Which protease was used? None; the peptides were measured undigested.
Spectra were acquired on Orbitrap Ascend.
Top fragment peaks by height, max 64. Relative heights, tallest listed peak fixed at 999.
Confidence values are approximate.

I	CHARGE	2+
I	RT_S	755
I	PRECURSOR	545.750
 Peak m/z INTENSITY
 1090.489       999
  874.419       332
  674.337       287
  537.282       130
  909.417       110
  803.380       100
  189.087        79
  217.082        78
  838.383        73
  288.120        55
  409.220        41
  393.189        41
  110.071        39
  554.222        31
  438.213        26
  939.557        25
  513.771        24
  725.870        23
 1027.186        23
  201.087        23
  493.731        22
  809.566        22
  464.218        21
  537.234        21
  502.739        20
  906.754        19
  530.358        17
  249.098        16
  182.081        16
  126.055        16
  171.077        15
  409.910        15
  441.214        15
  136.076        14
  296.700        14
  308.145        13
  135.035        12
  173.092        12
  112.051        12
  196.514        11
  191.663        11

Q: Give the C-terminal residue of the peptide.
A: Residue: tyrosine (Y).

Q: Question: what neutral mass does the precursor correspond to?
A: Evaluating 2 × (m/z − 1.00728) gives 1089.485 Da.

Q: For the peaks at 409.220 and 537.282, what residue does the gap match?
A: The distance between the peaks is 128.062, which fits the residue mass of glutamine (Q), 128.059.

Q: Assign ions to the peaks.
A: 182.081 -> y1, 409.220 -> y3, 537.282 -> y4, 674.337 -> y5, 803.380 -> y6, 874.419 -> y7, 217.082 -> b2, 288.120 -> b3, 554.222 -> b5, 838.383 -> b7, 909.417 -> b8, 393.189 -> y6-H2O^2, 189.087 -> a2, 537.234 -> parent-NH3^2, 1090.489 -> parent, 173.092 -> int EA-CO, 201.087 -> int EA, 110.071 -> immonium H, 136.076 -> immonium Y

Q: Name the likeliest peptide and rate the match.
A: SEAEHQRAY, 99%